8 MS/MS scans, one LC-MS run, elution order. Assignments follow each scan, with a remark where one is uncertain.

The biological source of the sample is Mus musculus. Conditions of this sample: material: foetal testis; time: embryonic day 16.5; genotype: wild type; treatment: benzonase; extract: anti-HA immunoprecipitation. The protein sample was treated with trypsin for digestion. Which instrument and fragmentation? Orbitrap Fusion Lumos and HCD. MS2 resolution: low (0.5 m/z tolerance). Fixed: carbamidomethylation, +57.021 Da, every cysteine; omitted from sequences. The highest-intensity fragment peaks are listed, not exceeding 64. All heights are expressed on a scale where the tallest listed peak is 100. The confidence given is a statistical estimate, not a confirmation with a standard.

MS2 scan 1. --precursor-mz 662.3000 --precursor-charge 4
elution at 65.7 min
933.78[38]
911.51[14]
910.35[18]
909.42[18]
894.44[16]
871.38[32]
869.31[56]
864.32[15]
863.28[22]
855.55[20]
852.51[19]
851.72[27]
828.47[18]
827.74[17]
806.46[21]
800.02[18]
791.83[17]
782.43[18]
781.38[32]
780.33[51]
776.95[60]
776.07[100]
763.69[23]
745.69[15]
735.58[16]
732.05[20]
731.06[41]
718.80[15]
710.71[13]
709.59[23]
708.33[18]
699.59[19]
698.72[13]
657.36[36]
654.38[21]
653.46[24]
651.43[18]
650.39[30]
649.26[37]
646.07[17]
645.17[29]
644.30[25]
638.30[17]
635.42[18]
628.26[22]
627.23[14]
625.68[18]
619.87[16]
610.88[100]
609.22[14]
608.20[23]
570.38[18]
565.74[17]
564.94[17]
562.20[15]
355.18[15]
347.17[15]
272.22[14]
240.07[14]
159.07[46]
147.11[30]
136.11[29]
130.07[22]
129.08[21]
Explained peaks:
y1 +K 147.11
y3 +SI 347.17
y5 +QS 562.20
y6 +S 649.26
y7 +M 780.33
y8 +E 909.42
b5 635.42
b7 +NG 806.46
b14++ 776.07
b15++ +W 869.31
b16++ +E 933.78
y1-H2O 129.08
Y immonium 136.11
W immonium 159.07
y7 13C 781.38
Top hit: YLKDDNGSRDPSSDWEMSQSSIK with an M+1 precursor
Certainty: fairly high, 85%
Alternatives: YLKDDN[Deamidated]GSRDPSSDWEMSQSSIK (very low, 10%)
The 1 Da shift has two readings: isotope or deamidation.
PTMs: none
Chemical formula: C110H169N31O43S
Monoisotopic mass: 2644.1711 Da
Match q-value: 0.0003
Order taken from the database: Y1-D5, N6-G7, S8-D14, Q19-S20, S21-I22

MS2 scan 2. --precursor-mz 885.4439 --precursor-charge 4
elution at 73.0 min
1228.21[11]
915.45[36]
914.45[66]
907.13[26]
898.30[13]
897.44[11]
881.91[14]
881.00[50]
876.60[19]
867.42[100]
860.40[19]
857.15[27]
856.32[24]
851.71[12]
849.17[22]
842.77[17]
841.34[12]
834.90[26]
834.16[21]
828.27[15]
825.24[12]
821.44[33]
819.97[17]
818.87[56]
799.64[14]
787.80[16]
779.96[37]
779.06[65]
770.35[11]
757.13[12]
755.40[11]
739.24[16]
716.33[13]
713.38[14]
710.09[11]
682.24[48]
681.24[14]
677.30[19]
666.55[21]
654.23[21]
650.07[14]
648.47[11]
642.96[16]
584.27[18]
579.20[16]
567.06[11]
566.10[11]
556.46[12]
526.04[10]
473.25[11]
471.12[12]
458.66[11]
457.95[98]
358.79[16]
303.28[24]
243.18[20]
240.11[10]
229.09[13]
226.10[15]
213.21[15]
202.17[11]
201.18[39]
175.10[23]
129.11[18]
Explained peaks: no assignments
Top hit: no reliable match

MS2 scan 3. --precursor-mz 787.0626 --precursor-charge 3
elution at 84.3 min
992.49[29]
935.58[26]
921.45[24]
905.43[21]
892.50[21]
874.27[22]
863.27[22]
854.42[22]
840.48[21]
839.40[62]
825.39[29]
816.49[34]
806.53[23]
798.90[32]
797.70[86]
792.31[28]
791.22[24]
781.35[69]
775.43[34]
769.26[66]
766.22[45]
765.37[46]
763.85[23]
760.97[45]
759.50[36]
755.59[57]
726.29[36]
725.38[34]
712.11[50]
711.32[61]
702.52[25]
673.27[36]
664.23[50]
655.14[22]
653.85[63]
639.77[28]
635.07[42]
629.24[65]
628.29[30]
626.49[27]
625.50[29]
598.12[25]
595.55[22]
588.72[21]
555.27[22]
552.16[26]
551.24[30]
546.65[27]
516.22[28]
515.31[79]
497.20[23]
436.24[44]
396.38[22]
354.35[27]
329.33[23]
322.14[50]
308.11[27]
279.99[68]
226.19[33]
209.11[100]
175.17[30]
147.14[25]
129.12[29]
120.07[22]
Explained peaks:
y1 +K 147.14
y5 515.31
y6 +L 628.29
y7 +P 725.38
y8 +N 839.40
y15++ 797.70
y16++ +L 854.42
b2 +CF 308.11
b3 +Q 436.24
b4 +D 551.24
b6 +TL 765.37
y1-H2O 129.12
y5-H2O 497.20
a2 279.99
F immonium 120.07
y5 13C 516.22
y8 13C 840.48
Top hit: CFQDTLPKQPCGSNPLPGLTK with an M+1 precursor
Certainty: medium, 80%
Alternatives: CFQDTLPKQPCGSN[Deamidated]PLPGLTK (very low, 5%)
The 1 Da shift has two readings: isotope or deamidation.

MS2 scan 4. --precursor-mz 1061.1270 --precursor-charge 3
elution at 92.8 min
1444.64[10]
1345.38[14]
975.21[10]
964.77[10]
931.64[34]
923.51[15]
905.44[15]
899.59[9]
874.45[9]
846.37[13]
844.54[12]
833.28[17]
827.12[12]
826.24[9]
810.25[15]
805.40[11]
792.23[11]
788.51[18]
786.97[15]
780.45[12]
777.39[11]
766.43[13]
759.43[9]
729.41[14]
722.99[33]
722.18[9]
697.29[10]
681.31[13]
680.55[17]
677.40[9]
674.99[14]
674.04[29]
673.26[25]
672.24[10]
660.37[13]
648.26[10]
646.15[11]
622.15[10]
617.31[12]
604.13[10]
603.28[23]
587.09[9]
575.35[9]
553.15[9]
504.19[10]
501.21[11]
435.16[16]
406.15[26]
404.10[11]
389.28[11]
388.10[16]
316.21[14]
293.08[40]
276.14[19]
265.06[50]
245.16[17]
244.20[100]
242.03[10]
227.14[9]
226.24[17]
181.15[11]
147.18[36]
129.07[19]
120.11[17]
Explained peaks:
y1 +K 147.18
y2 +P 244.20
y8 846.37
y13 1345.38
y13++ 673.26
y25++ 1444.64
b2 +EY 293.08
b3 +L 406.15
b4 +F 553.15
b6 +QE 810.25
y1-H2O 129.07
b3-H2O 388.10
b6-H2O 792.23
a2 265.06
y9 or y18-H2O++ 975.21
F immonium 120.11
Top hit: EYLFQEQYLCKDSMPTATEGDDEADPK with an M+1 precursor
Certainty: fairly high, 90%
PTMs: only the fixed ones
Chemical formula: C136H202N32O52S2
Monoisotopic mass: 3179.3587 Da
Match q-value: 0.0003
Order taken from the database: E1-Y2, Q5-E6, Q7-M14, P15-E19, G20-D25

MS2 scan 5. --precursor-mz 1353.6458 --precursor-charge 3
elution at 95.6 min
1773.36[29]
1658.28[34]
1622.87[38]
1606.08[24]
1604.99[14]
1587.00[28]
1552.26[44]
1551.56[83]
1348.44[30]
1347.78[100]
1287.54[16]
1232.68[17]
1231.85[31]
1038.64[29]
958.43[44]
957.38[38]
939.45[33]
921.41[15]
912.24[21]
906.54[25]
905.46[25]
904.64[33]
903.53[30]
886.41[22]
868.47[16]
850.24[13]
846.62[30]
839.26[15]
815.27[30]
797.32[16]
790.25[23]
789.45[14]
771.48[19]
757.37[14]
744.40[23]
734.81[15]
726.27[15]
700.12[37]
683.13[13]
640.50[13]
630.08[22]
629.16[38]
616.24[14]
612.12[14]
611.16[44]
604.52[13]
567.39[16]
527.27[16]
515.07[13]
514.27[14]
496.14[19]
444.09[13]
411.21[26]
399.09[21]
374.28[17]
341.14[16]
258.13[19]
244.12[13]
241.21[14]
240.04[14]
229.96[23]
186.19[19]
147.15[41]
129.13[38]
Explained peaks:
y1 +K 147.15
y3 +QV 374.28
y5 +TE 604.52
y6 +W 790.25
y7 +L 903.53
y14++ 846.62
y20+++ 789.45
y27++ 1551.56
y29++ +AA 1622.87
y30++ +A 1658.28
y32++ +DD 1773.36
b3 +EGA 258.13
b6 +GKA 514.27
b7 +D 629.16
b8 +D 744.40
b9 +A 815.27
b10++ +A 444.09
b11 +A 957.38
b16++ 734.81
b19++ +QPQ[Deamidated] 912.24
y1-H2O 129.13
b3-H2O 240.04
b6-H2O 496.14
b7-H2O 611.16
b8-H2O 726.27
b9-H2O 797.32
b10-H2O 868.47
b11-H2O 939.45
a3 229.96
b10 or y7-NH3 886.41
precursor-H2O+++ 1347.78
b7-H2O 13C 612.12
Top hit: EGAGKADDAAAPALETQPQ[Deamidated]GDEEDIASRYPTLWTEQVK
Certainty: low, 40%
Alternatives: EGAGKADDAAAPALETQ[Deamidated]PQGDEEDIASRYPTLWTEQVK (very low, 35%); EGAGKADDAAAPALETQPQGDEEDIASRYPTLWTEQVK with an M+1 precursor (very low, 10%)

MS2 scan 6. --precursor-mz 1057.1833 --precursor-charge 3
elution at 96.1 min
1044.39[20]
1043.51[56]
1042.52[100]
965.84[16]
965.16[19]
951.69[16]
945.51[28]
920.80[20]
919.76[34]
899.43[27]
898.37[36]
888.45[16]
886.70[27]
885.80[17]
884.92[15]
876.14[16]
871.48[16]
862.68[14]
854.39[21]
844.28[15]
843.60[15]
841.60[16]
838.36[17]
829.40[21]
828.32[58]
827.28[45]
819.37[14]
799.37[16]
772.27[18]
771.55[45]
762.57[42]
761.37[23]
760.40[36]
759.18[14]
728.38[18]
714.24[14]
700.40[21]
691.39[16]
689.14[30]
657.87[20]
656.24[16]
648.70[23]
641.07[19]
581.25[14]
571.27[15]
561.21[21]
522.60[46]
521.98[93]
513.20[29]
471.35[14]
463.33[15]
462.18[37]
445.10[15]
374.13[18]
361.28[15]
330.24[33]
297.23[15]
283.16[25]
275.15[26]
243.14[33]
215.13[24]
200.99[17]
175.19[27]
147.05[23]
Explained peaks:
y1 +R 175.19
y2 +W 361.28
y3 +T 462.18
y4 +V 561.21
y6 +AQ 760.40
y7 +Q 888.45
y8 +G 945.51
y9 +P 1042.52
y9++ 521.98
y10++ +V 571.27
b2 +IE 243.14
b3 +S 330.24
b7 728.38
b8 +V 827.28
b9 +A 898.37
b15++ 771.55
b16++ +L 828.32
b17++ +N 884.92
b18++ +C 965.16
b15-H2O++ 762.57
a2 215.13
a8 799.37
y3 13C 463.33
y9 13C 1043.51
Top hit: IESSSSHVAEGQTLDLNCVVPGQAQVTWR with an M+1 precursor
Certainty: fairly high, 90%
PTMs: only the fixed ones
Chemical formula: C134H214N40O47S
Monoisotopic mass: 3167.5306 Da
Order taken from the database: I1-E2, S4-H7, E10-D15, A24-Q25

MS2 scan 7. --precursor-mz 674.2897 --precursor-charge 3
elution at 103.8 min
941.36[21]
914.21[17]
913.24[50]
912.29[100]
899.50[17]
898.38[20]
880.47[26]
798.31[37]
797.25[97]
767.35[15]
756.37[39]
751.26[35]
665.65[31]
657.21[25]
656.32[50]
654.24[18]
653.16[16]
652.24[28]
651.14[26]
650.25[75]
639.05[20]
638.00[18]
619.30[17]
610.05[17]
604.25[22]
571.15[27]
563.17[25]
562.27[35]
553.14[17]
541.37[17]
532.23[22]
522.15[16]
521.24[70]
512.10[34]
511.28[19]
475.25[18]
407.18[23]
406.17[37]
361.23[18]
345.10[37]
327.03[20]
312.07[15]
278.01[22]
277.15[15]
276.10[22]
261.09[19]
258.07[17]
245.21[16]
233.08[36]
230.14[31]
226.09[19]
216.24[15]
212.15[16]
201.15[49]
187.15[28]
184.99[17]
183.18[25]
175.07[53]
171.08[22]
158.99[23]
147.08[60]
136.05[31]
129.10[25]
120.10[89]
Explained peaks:
y3 +ACR 406.17
y4 +D 521.24
y4++ 261.09
y5 +E 650.25
y6 +F 797.25
y7 +D 912.29
y9++ +TQ 571.15
b3 +SST 276.10
b5 +SW[Trp->Kynurenin] 553.14
b6 +V 652.24
b7 +D 767.35
b8 +I 880.47
b13++ 751.26
b3-H2O 258.07
b4-H2O 345.10
a2 147.08
y1 or b2 175.07
F immonium 120.10
y4 13C 522.15
y5 13C 651.14
y6 13C 798.31
y7 13C 913.24
Top hit: SSTSW[Trp->Kynurenin]VDITQDFEDACR
Certainty: fairly high, 90%
PTMs: oxidation to kynurenine on W5
Chemical formula: C83H125N23O34S
Monoisotopic mass: 2019.8480 Da
Error: -0.4 ppm
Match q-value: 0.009
Order taken from the database: S1-T3, S4-W5, T9-Q10, A15-R17

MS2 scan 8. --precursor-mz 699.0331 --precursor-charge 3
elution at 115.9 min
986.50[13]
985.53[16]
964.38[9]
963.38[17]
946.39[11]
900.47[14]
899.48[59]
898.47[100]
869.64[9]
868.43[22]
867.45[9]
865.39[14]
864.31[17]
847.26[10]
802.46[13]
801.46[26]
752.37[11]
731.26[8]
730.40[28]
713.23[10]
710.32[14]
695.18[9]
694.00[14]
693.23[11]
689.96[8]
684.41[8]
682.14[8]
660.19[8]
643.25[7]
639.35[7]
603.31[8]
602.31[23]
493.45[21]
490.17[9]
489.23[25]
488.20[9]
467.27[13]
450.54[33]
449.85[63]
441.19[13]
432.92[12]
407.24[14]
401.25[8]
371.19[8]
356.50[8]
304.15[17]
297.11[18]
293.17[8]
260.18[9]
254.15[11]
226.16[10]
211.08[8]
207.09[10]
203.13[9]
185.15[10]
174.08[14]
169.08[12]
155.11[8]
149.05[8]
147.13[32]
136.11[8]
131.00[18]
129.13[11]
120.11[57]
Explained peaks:
y1 +K 147.13
y2 +L 260.18
y4 +TQ 489.23
y5 +L 602.31
y6 +Q 730.40
y7 +A 801.46
y7++ 401.25
y8 +P 898.47
y8++ 449.85
y9 +S 985.53
y9++ 493.45
b2 +LW[Trp->Kynurenin] 304.15
b3 +Y 467.27
b5 +EN 710.32
b7 +PG 864.31
b8 +V 963.38
y3-NH3 371.19
b8-NH3 946.39
F immonium 120.11
Y immonium 136.11
y4 13C 490.17
y5 13C 603.31
y6 13C 731.26
y7 13C 802.46
y8 13C 899.48
b8 13C 964.38
Top hit: LW[Trp->Kynurenin]YENPGVFSPAQLTQLK
Certainty: fairly high, 90%
PTMs: oxidation to kynurenine on W2
Chemical formula: C98H147N23O28
Monoisotopic mass: 2094.0786 Da
Error: -0.5 ppm
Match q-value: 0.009
Order taken from the database: L1-W2, E4-N5, P6-G7, T15-Q16